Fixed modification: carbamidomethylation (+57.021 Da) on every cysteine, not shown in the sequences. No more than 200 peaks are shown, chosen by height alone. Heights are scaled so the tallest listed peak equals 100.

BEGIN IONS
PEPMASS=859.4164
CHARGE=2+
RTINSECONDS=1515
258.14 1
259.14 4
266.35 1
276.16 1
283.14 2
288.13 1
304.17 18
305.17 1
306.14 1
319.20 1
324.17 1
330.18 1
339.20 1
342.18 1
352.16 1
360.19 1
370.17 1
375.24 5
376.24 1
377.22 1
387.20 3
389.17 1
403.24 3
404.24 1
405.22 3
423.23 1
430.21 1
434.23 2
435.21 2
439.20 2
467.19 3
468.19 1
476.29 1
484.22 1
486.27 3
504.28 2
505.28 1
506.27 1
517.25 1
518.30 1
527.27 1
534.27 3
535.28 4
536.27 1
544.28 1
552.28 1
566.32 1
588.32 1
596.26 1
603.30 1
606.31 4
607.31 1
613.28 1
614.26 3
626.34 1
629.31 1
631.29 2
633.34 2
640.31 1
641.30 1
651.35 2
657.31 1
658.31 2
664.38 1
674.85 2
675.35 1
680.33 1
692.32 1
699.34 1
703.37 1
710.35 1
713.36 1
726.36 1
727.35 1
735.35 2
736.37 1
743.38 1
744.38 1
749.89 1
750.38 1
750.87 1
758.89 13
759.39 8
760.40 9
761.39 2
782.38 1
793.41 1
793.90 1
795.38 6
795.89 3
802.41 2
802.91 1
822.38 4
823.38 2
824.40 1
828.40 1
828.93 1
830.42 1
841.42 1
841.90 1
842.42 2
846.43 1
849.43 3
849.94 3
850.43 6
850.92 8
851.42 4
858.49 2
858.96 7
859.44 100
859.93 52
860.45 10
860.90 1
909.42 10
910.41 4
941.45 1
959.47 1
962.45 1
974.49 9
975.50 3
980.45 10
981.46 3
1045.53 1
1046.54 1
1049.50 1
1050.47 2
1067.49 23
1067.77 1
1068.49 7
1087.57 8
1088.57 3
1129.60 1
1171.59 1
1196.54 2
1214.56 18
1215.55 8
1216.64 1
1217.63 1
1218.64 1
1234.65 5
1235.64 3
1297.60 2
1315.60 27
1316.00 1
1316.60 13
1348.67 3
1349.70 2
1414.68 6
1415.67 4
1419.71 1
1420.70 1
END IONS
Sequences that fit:
  FGVVTFSASSEATDTAK, probability 99%
Mods: none
Chemical formula: C75H116N18O28
Calculated mass: 1716.8206 Da
Mass error: -1.4 ppm
Intensity explained: 38%
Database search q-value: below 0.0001
Species: Myxococcus xanthus
Precursor neutral mass: 1716.818 Da
Order not shown by the fragments: F1-V3, T15-K17
Peak identities: 288.13 int. FSA-H2O, 304.17 b3, 305.17 b3 13C, 306.14 int. FSA, 319.20 y3, 375.24 a4, 376.24 a4 13C, 403.24 b4, 404.24 b4 13C, 434.23 y4, 476.29 a5, 486.27 b5-H2O, 504.28 b5, 505.28 b5 13C, 535.28 y5, 606.31 y6, 633.34 b6-H2O, 651.35 b6, 658.31 y13(2+), 699.34 y14-NH3(2+), 735.35 y7, 822.38 y8, 823.38 y8 13C, 850.43 parent-H2O(2+), 850.92 parent-NH3(2+), 851.42 parent-NH3(2+) 13C, 909.42 y9, 910.41 y9 13C, 962.45 y10-H2O, 980.45 y10, 981.46 y10 13C, 1050.47 y11-NH3, 1067.49 y11, 1068.49 y11 13C, 1196.54 y12-H2O, 1214.56 y12, 1215.55 y12 13C, 1297.60 y13-H2O, 1315.60 y13, 1316.60 y13 13C, 1414.68 y14, 1415.67 y14 13C

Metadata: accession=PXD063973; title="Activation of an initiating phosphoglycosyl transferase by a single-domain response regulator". Organism(s): Myxococcus xanthus DK 1622. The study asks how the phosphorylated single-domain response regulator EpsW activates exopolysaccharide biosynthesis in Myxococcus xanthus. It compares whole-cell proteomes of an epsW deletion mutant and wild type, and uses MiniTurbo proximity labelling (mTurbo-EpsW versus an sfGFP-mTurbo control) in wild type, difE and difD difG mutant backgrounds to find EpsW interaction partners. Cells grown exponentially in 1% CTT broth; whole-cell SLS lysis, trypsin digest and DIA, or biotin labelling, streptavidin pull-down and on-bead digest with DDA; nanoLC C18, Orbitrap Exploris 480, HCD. Sample details: strain: DK1622 background; material: cells. Digestion was done with trypsin. The peptide ions were fragmented by HCD; the mass spectrometer was Orbitrap Exploris 480.